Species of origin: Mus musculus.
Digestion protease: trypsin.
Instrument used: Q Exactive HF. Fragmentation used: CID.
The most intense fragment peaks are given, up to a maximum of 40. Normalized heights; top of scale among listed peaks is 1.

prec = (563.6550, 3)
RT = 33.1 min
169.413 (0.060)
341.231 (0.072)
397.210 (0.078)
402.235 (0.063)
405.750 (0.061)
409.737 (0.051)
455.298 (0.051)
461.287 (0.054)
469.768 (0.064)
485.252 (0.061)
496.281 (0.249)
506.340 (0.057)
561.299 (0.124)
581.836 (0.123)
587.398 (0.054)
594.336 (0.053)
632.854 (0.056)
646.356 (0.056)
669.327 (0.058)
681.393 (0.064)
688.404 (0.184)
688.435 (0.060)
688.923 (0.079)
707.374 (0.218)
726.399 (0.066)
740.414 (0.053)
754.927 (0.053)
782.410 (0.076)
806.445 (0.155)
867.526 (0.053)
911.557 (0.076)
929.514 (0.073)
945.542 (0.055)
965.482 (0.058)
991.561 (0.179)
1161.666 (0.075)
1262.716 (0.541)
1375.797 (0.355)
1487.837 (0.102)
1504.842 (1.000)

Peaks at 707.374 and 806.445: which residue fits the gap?
The gap equals 99.071 and corresponds to valine (V), which has a residue mass of 99.068.

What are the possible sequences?
#1 ALELTGLK[Carbamidomethyl]VFGNEIK - 0.90

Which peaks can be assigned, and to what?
{"internal GLK[Carbamidomethyl]V": 455.30, "y8²⁺": 496.28, "y12²⁺": 688.40, "y6": 707.37, "y7": 806.45, "y8": 991.56, "y10": 1161.67, "y11": 1262.72, "y12": 1375.80, "y13": 1504.84}

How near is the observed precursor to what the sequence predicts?
Error in ppm: -4.6 (calculated m/z 563.6576).